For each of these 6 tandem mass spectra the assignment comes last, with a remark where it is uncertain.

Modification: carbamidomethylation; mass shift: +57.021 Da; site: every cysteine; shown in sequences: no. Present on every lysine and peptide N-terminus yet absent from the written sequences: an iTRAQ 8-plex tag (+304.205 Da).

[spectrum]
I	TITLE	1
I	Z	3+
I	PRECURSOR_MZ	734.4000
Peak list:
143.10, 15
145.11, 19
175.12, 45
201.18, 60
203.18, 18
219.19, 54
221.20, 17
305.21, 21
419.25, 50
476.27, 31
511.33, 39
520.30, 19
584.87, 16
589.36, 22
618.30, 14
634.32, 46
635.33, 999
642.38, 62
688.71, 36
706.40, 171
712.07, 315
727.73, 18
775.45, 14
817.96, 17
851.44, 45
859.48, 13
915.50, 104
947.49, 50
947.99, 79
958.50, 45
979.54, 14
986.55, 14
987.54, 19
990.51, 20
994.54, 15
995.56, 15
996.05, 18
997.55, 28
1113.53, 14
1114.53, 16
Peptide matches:
1. GNLKFDFFGM(ox)LER with an M+3 precursor 80%
Neutral mass: 2200.178 Da (M+3 peak)
Identified fragments: 175.12 = y1, 476.27 = b2, 589.36 = b3, 511.33 = b4(2+), 584.87 = b5(2+), 642.38 = b6(2+), 817.96 = b9(2+), 851.44 = y7-CH4SO, 1113.53 = y9-CH4SO, 712.07 = precursor-CH4SO(3+), 727.73 = precursor-NH3(3+), 305.21 = tag ion, 1114.53 = y9-CH4SO isotope

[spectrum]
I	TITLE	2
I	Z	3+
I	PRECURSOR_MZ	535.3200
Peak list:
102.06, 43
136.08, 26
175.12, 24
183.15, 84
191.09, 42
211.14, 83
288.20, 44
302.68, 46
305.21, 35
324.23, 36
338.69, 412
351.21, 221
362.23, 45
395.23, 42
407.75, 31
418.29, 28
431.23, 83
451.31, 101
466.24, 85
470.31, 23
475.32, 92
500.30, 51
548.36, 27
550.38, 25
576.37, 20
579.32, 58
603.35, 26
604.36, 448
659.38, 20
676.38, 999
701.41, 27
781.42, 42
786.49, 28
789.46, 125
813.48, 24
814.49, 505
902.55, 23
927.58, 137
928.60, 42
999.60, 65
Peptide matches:
1. GLEPLLPIYQR with an M+1 precursor 99%
Share of listed intensity explained: 79%
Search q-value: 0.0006
Neutral mass: 1602.938 Da (M+1 peak)
Identified fragments: 175.12 = y1, 466.24 = y3, 579.32 = y4, 676.38 = y5, 338.69 = y5(2+), 789.46 = y6, 395.23 = y6(2+), 902.55 = y7, 999.60 = y8, 500.30 = y8(2+), 362.23 = b1, 475.32 = b2, 604.36 = b3, 701.41 = b4, 814.49 = b5, 927.58 = b6, 576.37 = a3, 183.15 = internal-PL-CO, 211.14 = internal-PL, 324.23 = internal-PLL, 102.06 = imm E, 136.08 = imm Y

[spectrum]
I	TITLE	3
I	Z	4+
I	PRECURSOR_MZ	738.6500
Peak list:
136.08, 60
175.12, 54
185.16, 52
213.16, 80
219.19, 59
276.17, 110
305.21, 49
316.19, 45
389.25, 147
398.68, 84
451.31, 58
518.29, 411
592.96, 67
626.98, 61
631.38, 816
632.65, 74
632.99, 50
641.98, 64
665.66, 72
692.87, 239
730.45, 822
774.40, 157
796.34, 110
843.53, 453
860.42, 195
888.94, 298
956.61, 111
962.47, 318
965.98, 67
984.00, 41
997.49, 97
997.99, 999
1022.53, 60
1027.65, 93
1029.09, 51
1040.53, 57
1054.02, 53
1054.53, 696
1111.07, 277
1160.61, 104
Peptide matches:
1. NM(ox)DDVGKYGDGFALLVLELTR with an M+1 precursor 99%
Share of listed intensity explained: 87%
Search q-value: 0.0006
Neutral mass: 2950.571 Da (M+1 peak)
Identified fragments: 175.12 = y1, 276.17 = y2, 389.25 = y3, 518.29 = y4, 631.38 = y5, 316.19 = y5(2+), 730.45 = y6, 843.53 = y7, 956.61 = y8, 1027.65 = y9, 796.34 = b4, 692.87 = b7(2+), 774.40 = b8(2+), 860.42 = b10(2+), 888.94 = b11(2+), 962.47 = b12(2+), 997.99 = b13(2+), 1054.53 = b14(2+), 1111.07 = b15(2+), 1160.61 = b16(2+), 185.16 = internal-LV-CO, 213.16 = internal-LV, 136.08 = imm Y, 305.21 = tag ion

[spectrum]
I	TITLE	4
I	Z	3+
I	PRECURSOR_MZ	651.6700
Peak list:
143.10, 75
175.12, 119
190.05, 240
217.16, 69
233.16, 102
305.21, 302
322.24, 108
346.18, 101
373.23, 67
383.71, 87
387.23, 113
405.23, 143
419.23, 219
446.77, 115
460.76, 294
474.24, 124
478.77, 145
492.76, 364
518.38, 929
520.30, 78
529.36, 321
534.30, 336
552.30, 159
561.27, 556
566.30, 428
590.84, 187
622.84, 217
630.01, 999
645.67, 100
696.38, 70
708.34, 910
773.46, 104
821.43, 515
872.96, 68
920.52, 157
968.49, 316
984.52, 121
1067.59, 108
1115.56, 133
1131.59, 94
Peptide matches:
1. RAM(ox)SAFFLFSQGNR with an M+1 precursor 99%
Share of listed intensity explained: 60%
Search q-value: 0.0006
Neutral mass: 1951.988 Da (M+1 peak)
Identified fragments: 175.12 = y1, 346.18 = y3, 474.24 = y4, 561.27 = y5, 708.34 = y6, 821.43 = y7, 968.49 = y8, 1115.56 = y9, 383.71 = b4(2+), 419.23 = b5(2+), 984.52 = b6, 492.76 = b6(2+), 1131.59 = b7, 566.30 = b7(2+), 622.84 = b8(2+), 696.38 = b9(2+), 773.46 = b5-CH4SO, 920.52 = b6-CH4SO, 1067.59 = b7-CH4SO, 630.01 = precursor-CH4SO(3+), 645.67 = precursor-NH3(3+)

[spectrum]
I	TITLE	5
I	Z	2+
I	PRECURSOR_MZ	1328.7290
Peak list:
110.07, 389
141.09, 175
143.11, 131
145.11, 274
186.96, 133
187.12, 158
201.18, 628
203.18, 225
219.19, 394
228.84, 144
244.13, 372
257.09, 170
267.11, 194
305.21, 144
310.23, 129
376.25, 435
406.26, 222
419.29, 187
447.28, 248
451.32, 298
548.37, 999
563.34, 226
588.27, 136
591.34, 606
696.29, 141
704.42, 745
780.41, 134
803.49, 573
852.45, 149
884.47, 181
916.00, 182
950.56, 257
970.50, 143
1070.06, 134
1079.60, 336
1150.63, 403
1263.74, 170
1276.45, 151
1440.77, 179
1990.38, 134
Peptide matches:
1. TGQLVFEALLNNPEFEPK with an M+2 precursor 45%
2. TGQLVFEALLN(deam)NPEFEPK with an M+1 precursor 40%
3. TGQLVFEALLNN(deam)PEFEPK with an M+1 precursor 15%
A deamidated peptide is hard to tell from a heavier isotope of the unmodified one.
Neutral mass: 2655.443 Da (M+2 peak)
Identified fragments, taking the likeliest candidate: 451.32 = y1, 548.37 = y2, 406.26 = b1, 591.34 = b3, 704.42 = b4, 803.49 = b5, 950.56 = b6, 1079.60 = b7, 1150.63 = b8, 563.34 = a3, 305.21 = tag ion

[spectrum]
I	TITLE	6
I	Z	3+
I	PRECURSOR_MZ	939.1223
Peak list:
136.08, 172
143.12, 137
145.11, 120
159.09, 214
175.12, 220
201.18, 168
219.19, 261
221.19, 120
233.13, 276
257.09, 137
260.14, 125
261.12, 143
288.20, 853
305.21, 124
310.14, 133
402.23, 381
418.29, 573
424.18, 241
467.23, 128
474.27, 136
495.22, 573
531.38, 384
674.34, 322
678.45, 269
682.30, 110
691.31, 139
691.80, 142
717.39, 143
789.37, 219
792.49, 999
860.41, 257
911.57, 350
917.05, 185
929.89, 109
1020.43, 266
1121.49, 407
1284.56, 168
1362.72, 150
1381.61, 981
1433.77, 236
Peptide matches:
1. LLFNFPPDNAPYTCADAEADIR with an M+1 precursor 99%
Share of listed intensity explained: 76%
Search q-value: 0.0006
Neutral mass: 2814.345 Da (M+1 peak)
Identified fragments: 175.12 = y1, 288.20 = y2, 474.27 = y4, 674.34 = y6, 789.37 = y7, 860.41 = y8, 1020.43 = y9, 1121.49 = y10, 1284.56 = y11, 1381.61 = y12, 691.31 = y12(2+), 418.29 = b1, 531.38 = b2, 678.45 = b3, 792.49 = b4, 1362.72 = b9, 1433.77 = b10, 682.30 = y12-H2O(2+), 929.89 = y17-NH3(2+), 233.13 = internal-PY-CO, 261.12 = internal-PY, 310.14 = internal-PPD, 424.18 = internal-PPDN, 495.22 = internal-PPDNA, 136.08 = imm Y, 305.21 = tag ion

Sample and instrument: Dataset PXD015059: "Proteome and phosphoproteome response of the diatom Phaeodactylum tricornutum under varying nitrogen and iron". Sample source (organism): Phaeodactylum tricornutum. Peptides were generated by digestion with trypsin. Analysis was carried out on LTQ Orbitrap Velos.